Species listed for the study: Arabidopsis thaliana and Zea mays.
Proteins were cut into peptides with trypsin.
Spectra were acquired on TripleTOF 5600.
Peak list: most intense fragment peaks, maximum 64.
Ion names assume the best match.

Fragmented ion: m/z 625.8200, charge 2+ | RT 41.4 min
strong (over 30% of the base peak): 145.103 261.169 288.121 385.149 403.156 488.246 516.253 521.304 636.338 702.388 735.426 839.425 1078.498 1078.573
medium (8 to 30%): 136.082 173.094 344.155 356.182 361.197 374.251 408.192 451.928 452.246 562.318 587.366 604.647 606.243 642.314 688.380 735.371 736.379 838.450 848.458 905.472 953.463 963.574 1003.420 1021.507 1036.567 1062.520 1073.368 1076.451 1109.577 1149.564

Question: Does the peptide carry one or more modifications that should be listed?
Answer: None.

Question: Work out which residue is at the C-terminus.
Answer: K, that is, lysine.

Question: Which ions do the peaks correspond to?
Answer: 374.25 = y3 | 521.30 = y4 | 636.34 = y5 | 735.43 = y6 | 848.46 = y7 | 1078.57 = y9 | 1149.56 = y10 | 173.09 = b2 | 288.12 = b3 | 403.16 = b4 | 516.25 = b5 | 385.15 = b4-H2O | 145.10 = a2 | 488.25 = a5

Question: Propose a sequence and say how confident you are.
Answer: TADDIVDFINK (confidence 99%)

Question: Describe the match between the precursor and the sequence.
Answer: Calculation gives m/z 625.8168, hence an error of +5.1 ppm.